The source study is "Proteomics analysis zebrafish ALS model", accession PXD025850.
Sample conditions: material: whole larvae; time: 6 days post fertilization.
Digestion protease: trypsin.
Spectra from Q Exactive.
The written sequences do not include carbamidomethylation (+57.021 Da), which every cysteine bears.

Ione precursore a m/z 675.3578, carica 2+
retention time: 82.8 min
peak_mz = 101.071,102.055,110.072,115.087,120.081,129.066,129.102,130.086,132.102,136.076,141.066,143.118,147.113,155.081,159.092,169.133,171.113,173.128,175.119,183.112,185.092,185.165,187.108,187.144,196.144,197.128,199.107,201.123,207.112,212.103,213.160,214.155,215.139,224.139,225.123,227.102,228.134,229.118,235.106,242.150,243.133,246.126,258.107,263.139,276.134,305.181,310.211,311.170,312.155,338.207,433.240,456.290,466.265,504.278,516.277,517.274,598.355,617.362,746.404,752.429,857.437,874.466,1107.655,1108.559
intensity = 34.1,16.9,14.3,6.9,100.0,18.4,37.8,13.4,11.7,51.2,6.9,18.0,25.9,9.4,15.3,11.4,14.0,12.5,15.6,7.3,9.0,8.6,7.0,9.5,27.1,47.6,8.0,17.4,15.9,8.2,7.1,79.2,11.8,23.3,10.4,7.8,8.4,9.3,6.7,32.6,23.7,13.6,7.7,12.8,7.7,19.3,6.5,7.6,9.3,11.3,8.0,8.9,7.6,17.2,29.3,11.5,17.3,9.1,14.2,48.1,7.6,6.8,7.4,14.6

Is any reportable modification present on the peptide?
No modification to report.

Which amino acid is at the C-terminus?
Lysine, written K.

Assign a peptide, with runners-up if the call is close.
QLSFQEIAQSAK
Confidence: very strong, 99%

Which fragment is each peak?
y1 = 147.113; y3 = 305.181; y4 = 433.240; y5 = 504.278; y6 = 617.362; y7 = 746.404; y8 = 874.466; y10 = 1108.559; b2 = 242.150; y1-H2O = 129.102; y1-NH3 = 130.086; y2-NH3 = 201.123; y8-NH3 = 857.437; b2-H2O = 224.139; b2-NH3 = 225.123; b3-H2O = 311.170; b3-NH3 = 312.155; a1 = 101.071; a2 = 214.155; internal-SF-CO = 207.112; internal-EI-CO = 215.139; internal-SF = 235.106; internal-EI = 243.133; internal-QE = 258.107; internal-FQ = 276.134; immonium E = 102.055; immonium F = 120.081

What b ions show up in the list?
b2.